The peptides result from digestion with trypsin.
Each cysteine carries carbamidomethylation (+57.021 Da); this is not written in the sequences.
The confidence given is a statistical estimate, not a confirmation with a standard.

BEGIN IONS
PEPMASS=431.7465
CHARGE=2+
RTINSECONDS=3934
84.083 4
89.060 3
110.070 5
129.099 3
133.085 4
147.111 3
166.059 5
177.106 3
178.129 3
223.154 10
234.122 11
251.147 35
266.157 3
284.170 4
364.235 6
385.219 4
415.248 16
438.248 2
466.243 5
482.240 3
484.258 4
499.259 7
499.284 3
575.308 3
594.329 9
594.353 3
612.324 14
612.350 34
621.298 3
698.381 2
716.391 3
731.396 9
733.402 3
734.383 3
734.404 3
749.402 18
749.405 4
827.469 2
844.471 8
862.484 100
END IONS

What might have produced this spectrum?
LHINTHK
Reliability: 0.99
Other candidates: none

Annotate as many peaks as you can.
immonium H	110.070
y1	147.111
a2	223.154
b2	251.147
y2	284.170
b3	364.235
y3	385.219
HINT internal	466.243
y4-NH3	482.240
y4	499.259
y5-H2O	594.329
y5	612.350
b6-H2O	698.381
b6	716.391
y6-H2O	731.396
y6	749.405
parent	862.484

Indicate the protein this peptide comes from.
Acetone carboxylase subunit beta (BB406_06760, A0AAE5P038, Helicobacter pylori), residues 119 to 125; it is shared, with other genes numbering 33.

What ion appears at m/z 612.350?
The peak at m/z 612.350 is assigned to y5, which represents the last 5 residues (INTHK), charge 1+.